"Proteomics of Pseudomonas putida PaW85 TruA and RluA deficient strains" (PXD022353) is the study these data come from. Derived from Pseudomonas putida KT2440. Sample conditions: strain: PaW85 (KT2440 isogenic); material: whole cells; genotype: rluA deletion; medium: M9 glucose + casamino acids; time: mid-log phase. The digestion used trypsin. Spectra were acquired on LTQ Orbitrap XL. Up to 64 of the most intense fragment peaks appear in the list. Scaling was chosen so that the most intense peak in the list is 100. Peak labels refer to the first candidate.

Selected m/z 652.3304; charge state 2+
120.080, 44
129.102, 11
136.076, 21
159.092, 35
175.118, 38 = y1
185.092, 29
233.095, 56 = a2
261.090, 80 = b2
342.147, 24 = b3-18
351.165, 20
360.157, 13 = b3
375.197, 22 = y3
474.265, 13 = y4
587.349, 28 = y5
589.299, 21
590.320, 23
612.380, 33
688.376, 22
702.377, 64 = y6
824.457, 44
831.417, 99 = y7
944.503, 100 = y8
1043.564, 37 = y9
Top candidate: EMVLEDLVAER
Confidence in the match: almost certain, 99%
Alternative assignments: none close
Modified residues: none
Formula: C55H94N14O20S
Monoisotopic mass: 1302.6490 Da
Matched intensity: 65%
From protein: ferroxidase (PP_4856, Q88DG9)
Residues: 113-123
Protein's organism: Pseudomonas putida
Stretches of unproven order: E1-M2, A9-E10